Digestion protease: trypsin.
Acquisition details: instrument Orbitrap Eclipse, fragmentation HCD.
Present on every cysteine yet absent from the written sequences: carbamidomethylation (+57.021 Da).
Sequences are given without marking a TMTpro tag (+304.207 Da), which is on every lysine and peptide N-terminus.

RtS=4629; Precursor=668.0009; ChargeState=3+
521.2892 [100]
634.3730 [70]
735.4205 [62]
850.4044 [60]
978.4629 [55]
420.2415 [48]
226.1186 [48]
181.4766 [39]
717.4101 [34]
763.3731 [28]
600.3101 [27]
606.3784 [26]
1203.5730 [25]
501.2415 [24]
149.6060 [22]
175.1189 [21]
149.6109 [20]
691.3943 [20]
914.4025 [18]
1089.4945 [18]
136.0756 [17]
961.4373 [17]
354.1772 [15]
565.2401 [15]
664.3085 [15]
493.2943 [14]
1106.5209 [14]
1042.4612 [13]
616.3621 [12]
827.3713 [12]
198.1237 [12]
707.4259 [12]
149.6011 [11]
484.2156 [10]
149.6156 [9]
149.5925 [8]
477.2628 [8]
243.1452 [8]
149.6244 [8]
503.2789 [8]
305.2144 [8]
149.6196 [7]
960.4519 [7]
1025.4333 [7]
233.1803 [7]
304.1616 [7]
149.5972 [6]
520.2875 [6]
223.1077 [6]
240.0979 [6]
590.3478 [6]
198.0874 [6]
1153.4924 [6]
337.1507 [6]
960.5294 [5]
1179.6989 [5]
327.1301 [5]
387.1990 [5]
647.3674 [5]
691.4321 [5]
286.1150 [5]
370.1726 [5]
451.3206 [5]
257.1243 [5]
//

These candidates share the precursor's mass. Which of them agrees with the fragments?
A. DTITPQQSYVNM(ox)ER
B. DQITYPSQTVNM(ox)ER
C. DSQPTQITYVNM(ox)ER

Answer: A
The number of matched b and y ions is 12 for A, 5 for B and 6 for C.

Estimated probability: 99%
Interpreted peaks:
- 136.0756: imm. Y
- 175.1189: y(1)
- 198.1237: PQ-CO internal
- 226.1186: PQ internal
- 257.1243: QQ internal
- 304.1616: y(2)
- 305.2144: tag ion
- 354.1772: PQQ internal
- 387.1990: y(3)-CH4SO
- 420.2415: b(1)
- 493.2943: a(2)
- 501.2415: y(4)-CH4SO
- 503.2789: b(2)-H2O
- 521.2892: b(2)
- 565.2401: y(4)
- 600.3101: y(5)-CH4SO
- 606.3784: a(3)
- 616.3621: b(3)-H2O
- 634.3730: b(3)
- 664.3085: y(5)
- 707.4259: a(4)
- 717.4101: b(4)-H2O
- 735.4205: b(4)
- 763.3731: y(6)-CH4SO
- 827.3713: y(6)
- 850.4044: y(7)-CH4SO
- 914.4025: y(7)
- 960.5294: b(6)
- 978.4629: y(8)-CH4SO
- 1025.4333: y(8)-NH3
- 1042.4612: y(8)
- 1106.5209: y(9)-CH4SO
- 1153.4924: y(9)-NH3
- 1203.5730: y(10)-CH4SO